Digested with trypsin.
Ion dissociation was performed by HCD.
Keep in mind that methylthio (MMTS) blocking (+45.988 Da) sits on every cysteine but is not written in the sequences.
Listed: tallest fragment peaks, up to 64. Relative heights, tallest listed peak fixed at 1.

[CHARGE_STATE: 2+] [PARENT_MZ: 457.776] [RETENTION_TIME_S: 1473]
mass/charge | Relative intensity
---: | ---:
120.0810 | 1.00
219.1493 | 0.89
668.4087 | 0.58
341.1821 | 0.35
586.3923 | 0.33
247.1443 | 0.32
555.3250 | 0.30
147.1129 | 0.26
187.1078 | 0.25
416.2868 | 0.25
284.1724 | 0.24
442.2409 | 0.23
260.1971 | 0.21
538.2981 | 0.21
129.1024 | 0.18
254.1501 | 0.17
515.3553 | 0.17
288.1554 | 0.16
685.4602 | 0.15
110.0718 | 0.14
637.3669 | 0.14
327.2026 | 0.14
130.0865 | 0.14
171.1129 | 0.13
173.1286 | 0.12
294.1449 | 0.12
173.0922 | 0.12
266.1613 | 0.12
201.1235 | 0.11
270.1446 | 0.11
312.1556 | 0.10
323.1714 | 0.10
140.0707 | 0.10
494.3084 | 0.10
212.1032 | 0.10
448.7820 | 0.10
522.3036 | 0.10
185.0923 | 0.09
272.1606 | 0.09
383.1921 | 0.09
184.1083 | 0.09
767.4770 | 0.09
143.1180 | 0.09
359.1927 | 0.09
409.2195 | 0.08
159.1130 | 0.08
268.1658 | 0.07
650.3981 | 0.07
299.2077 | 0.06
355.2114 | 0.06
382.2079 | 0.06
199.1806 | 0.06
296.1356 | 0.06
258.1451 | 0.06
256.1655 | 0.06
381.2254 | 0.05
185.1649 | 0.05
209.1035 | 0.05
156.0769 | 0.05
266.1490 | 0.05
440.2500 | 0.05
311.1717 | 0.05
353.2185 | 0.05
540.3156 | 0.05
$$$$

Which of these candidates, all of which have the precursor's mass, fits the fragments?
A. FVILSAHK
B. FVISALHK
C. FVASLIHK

Option A: FVILSAHK.

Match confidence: 99%
Marked peaks: 110.0718 (Imm-H) | 120.0810 (Imm-F) | 129.1024 (y1-H2O) | 130.0865 (y1-NH3) | 147.1129 (y1) | 173.1286 (LS-CO internal) | 201.1235 (LS internal) | 209.1035 (AH internal) | 219.1493 (a2) | 247.1443 (b2) | 254.1501 (LSA-H2O internal) | 266.1613 (y2-H2O) | 272.1606 (LSA internal) | 284.1724 (y2) | 296.1356 (SAH internal) | 355.2114 (y3) | 409.2195 (LSAH internal) | 442.2409 (y4) | 538.2981 (y5-NH3) | 555.3250 (y5) | 650.3981 (y6-H2O) | 668.4087 (y6) | 767.4770 (y7)